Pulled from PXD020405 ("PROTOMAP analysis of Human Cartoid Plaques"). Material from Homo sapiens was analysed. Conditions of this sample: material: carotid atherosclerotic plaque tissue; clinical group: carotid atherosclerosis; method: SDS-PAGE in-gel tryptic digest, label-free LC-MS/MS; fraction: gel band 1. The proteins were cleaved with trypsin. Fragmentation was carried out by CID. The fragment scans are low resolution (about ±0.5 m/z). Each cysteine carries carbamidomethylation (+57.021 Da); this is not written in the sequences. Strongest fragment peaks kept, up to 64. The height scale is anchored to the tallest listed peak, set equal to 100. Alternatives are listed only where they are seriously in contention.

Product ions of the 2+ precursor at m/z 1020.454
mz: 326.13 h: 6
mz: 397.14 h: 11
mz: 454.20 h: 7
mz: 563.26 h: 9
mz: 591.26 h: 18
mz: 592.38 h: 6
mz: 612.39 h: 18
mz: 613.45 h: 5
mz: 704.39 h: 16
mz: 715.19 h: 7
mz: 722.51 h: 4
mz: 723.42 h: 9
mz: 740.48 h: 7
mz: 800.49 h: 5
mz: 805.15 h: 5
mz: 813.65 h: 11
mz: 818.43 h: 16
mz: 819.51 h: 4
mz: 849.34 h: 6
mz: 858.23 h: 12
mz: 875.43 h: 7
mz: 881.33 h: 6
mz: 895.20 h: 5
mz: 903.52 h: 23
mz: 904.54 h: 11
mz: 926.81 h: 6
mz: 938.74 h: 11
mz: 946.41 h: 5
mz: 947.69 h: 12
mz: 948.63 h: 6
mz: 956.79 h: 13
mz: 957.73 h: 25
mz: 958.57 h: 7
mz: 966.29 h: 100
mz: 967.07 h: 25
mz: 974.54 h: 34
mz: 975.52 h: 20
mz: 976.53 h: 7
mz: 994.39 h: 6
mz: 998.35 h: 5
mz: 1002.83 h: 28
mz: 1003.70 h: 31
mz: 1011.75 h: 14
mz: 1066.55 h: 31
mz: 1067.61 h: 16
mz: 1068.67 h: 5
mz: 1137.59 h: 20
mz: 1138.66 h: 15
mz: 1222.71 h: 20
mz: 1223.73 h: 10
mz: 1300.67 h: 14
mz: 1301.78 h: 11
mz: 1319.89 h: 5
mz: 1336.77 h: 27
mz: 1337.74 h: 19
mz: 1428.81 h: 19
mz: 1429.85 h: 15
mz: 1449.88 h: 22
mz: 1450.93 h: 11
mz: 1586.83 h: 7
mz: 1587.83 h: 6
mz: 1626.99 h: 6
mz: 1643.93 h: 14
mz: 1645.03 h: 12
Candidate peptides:
  [Formyl]-CHAGHLNGVYYQGGTYSK | fairly confident
Modifications: formylation on the N-terminus; Elemental formula: C89H126N26O28S; Intensity explained: 65%; Bond coverage: 13 of 17; From protein: Fibrinogen gamma chain (FGG, P02679); Position in protein: 365-382; Protein's organism: Homo sapiens; Observed mass: 2038.893 Da
Annotated peaks:
mz: 326.13 h: 6 assignment: b2
mz: 397.14 h: 11 assignment: b3
mz: 454.20 h: 7 assignment: b4
mz: 563.26 h: 9 assignment: a5
mz: 591.26 h: 18 assignment: b5
mz: 592.38 h: 6 assignment: b5 13C
mz: 612.39 h: 18 assignment: y6
mz: 613.45 h: 5 assignment: y6 13C
mz: 704.39 h: 16 assignment: b6
mz: 715.19 h: 7 assignment: unknown
mz: 722.51 h: 4 assignment: y7-18
mz: 723.42 h: 9 assignment: y7-17
mz: 740.48 h: 7 assignment: y7
mz: 800.49 h: 5 assignment: b7-18
mz: 805.15 h: 5 assignment: unknown
mz: 813.65 h: 11 assignment: y15-18^2+ or b15-18^2+
mz: 818.43 h: 16 assignment: b7
mz: 819.51 h: 4 assignment: b7 13C
mz: 849.34 h: 6 assignment: unknown
mz: 858.23 h: 12 assignment: y16^2+
mz: 875.43 h: 7 assignment: b8
mz: 881.33 h: 6 assignment: unknown
mz: 895.20 h: 5 assignment: unknown
mz: 903.52 h: 23 assignment: y8
mz: 904.54 h: 11 assignment: y8 13C
mz: 926.81 h: 6 assignment: y17^2+
mz: 938.74 h: 11 assignment: unknown
mz: 946.41 h: 5 assignment: unknown
mz: 947.69 h: 12 assignment: b17^2+
mz: 948.63 h: 6 assignment: unknown
mz: 956.79 h: 13 assignment: unknown
mz: 957.73 h: 25 assignment: unknown
mz: 958.57 h: 7 assignment: unknown
mz: 966.29 h: 100 assignment: unknown
mz: 967.07 h: 25 assignment: unknown
mz: 974.54 h: 34 assignment: b9
mz: 975.52 h: 20 assignment: b9 13C
mz: 976.53 h: 7 assignment: unknown
mz: 994.39 h: 6 assignment: unknown
mz: 998.35 h: 5 assignment: unknown
mz: 1002.83 h: 28 assignment: unknown
mz: 1003.70 h: 31 assignment: unknown
mz: 1011.75 h: 14 assignment: p-18^2+
mz: 1066.55 h: 31 assignment: y9
mz: 1067.61 h: 16 assignment: y9 13C
mz: 1068.67 h: 5 assignment: unknown
mz: 1137.59 h: 20 assignment: b10
mz: 1138.66 h: 15 assignment: b10 13C
mz: 1222.71 h: 20 assignment: y11
mz: 1223.73 h: 10 assignment: y11 13C
mz: 1300.67 h: 14 assignment: b11
mz: 1301.78 h: 11 assignment: b11 13C
mz: 1319.89 h: 5 assignment: unknown
mz: 1336.77 h: 27 assignment: y12
mz: 1337.74 h: 19 assignment: y12 13C
mz: 1428.81 h: 19 assignment: b12
mz: 1429.85 h: 15 assignment: b12 13C
mz: 1449.88 h: 22 assignment: y13
mz: 1450.93 h: 11 assignment: y13 13C
mz: 1586.83 h: 7 assignment: y14
mz: 1587.83 h: 6 assignment: y14 13C
mz: 1626.99 h: 6 assignment: unknown
mz: 1643.93 h: 14 assignment: y15
mz: 1645.03 h: 12 assignment: y15 13C